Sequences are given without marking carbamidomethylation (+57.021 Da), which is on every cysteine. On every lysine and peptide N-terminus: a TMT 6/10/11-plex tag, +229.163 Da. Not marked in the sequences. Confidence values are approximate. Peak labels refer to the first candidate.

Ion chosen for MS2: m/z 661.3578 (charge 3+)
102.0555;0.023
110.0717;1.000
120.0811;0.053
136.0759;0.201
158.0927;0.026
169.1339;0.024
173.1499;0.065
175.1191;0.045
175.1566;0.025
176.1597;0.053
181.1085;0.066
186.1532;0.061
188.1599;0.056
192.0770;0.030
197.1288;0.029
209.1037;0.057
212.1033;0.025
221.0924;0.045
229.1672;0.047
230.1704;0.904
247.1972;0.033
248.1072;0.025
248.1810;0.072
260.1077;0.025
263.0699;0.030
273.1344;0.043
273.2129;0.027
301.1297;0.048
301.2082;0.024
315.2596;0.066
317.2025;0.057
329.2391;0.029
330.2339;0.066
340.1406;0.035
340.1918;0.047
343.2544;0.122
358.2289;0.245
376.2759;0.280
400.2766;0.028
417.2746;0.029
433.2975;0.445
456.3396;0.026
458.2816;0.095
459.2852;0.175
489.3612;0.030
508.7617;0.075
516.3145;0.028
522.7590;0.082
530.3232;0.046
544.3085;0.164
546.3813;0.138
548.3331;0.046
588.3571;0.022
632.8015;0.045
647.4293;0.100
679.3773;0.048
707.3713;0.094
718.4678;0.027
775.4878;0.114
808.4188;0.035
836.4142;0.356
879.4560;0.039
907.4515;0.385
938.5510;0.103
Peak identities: y(1) at 376.2759, y(2) at 433.2975, y(3) at 546.3813, y(4) at 647.4293, y(5) at 718.4678, y(6) at 775.4878, y(7) at 938.5510, b(1) at 358.2289, b(2) at 544.3085, b(3) at 707.3713, b(4) at 836.4142, b(5) at 907.4515, b(6)^2 at 522.7590, b(8)^2 at 632.8015, a(1) at 330.2339, a(2) at 516.3145, a(3) at 679.3773, a(4) at 808.4188, a(5) at 879.4560, AH-CO internal at 181.1085, AH internal at 209.1037, YG internal at 221.0924, HY-CO internal at 273.1344, HY internal at 301.1297, Imm-E at 102.0555, Imm-H at 110.0717, Imm-Y at 136.0759, tag ion at 230.1704
Suggested sequence: QWYEAHYGATLGK
Confidence in the match: 0.99
Competing matches: none close
Mods: only the fixed ones; Calculated monoisotopic mass: 1981.0463 Da; Mass error: +2.6 ppm; Bonds covered: 12 of 12; Residues whose order the peaks leave open: none

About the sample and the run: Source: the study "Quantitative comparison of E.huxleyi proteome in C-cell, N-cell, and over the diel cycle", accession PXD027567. Taxon: Emiliania huxleyi. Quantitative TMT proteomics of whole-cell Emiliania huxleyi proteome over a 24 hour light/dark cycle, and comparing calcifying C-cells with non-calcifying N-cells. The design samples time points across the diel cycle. Enzymatic digestion was performed using trypsin. Peptides were fragmented with HCD and the spectra were recorded on Q Exactive HF.